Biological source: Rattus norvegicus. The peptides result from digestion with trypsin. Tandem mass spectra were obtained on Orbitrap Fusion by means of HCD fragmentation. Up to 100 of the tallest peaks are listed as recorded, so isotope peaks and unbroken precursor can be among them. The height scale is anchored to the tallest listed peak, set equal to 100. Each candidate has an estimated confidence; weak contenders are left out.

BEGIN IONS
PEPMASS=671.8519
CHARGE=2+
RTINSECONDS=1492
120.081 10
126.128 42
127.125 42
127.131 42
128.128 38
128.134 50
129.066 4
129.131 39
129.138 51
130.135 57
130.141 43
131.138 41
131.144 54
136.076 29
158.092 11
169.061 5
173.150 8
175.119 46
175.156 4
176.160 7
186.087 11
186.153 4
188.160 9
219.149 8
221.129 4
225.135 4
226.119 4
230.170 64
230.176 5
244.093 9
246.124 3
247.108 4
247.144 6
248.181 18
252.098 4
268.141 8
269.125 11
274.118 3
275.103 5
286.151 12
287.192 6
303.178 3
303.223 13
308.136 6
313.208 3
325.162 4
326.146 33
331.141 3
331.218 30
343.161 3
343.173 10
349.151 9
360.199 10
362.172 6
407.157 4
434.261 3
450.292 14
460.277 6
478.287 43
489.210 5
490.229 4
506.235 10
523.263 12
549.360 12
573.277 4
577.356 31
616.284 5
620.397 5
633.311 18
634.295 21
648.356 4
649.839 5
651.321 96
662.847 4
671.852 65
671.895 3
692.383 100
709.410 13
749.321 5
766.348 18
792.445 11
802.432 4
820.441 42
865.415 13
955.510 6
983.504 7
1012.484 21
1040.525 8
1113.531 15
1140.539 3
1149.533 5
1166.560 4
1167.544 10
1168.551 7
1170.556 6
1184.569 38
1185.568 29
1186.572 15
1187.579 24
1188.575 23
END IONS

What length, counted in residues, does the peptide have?
Residue count: 9.

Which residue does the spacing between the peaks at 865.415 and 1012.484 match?
The two peaks differ by 147.069; this matches phenylalanine (F), residue mass 147.068.

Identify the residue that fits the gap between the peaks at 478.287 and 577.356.
The residue matching the gap of 99.069 is valine (V), residue mass 99.068.

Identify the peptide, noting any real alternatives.
[TMT6plex]-TFVDQYGQR
ID confidence: 99%

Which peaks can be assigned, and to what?
692.383: b4
651.321: y5
671.852: p^2
230.170: cleaved tag
130.135: reporter ion
131.144: reporter ion
129.138: reporter ion
128.134: reporter ion
175.119: y1
478.287: b2
130.141: reporter ion
127.125: reporter ion
820.441: b5
126.128: reporter ion
127.131: reporter ion
131.138: reporter ion
129.131: reporter ion
128.128: reporter ion
577.356: b3
331.218: b1
136.076: Imm-Y
1012.484: y8
634.295: y5-NH3
766.348: y6
450.292: a2
303.223: a1
865.415: y7
286.151: y2-NH3
523.263: y4
549.360: a3
158.092: y1-NH3
792.445: a5
186.087: int(GQ)
506.235: y4-NH3
343.173: y3-NH3
120.081: Imm-F
360.199: y3
244.093: int(DQ)
349.151: int(QYG)
219.149: int(FV-CO)
1040.525: b7
983.504: b6
362.172: int(FVD)
247.144: int(FV)
955.510: a6
460.277: b2-H2O
749.321: y6-NH3
490.229: int(FVDQ)
662.847: p-H2O^2
407.157: int(DQY)
802.432: b5-H2O
303.178: y2
343.161: int(VDQ)

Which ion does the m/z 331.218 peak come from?
The m/z 331.218 peak is b1, meaning the first residue (T), charge 1+.